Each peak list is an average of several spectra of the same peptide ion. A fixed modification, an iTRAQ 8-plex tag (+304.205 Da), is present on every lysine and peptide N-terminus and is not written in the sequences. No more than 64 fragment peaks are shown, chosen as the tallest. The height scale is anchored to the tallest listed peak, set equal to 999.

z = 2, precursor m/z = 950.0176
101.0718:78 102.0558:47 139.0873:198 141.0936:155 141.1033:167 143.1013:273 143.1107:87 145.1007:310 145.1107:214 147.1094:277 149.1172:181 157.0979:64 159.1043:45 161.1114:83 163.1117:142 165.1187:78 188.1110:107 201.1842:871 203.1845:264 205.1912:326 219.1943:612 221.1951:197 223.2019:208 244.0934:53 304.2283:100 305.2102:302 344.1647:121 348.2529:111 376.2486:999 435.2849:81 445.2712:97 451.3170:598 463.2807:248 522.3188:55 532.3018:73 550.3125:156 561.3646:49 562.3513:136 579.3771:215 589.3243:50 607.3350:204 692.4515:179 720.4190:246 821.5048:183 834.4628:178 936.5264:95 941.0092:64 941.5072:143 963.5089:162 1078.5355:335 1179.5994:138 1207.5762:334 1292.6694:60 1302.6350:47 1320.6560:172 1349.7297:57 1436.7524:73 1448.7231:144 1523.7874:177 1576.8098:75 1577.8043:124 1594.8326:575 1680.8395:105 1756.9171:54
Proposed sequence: ASSGLNEDEIQK
Confidence: almost certain
Matched intensity: 51%
Protein: Chaperone protein DnaK (dnaK, P0A6Y8)
Residues whose order the peaks leave open: none
Interpreted peaks: y1 (451.3170), y2 (579.3771), y3 (692.4515), y4 (821.5048), y5 (936.5264), y7 (1179.5994), y9 (1349.7297), y10 (1436.7524), y11 (1523.7874), b1 (376.2486), b2 (463.2807), b3 (550.3125), b4 (607.3350), b5 (720.4190), b6 (834.4628), b7 (963.5089), b8 (1078.5355), b9 (1207.5762), b10 (1320.6560), b11 (1448.7231), y2-H2O (561.3646), y2-NH3 (562.3513), b2-H2O (445.2712), b3-H2O (532.3018), b4-H2O (589.3243), b10-H2O (1302.6350), a1 (348.2529), a2 (435.2849), a3 (522.3188), a10 (1292.6694), prec-H2O^2+ (941.0092), prec-NH3^2+ (941.5072), int. NE (244.0934), imm Q (101.0718), imm E (102.0558), tag ion (305.2102)

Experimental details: Sample: Escherichia coli. Fragmentation: HCD.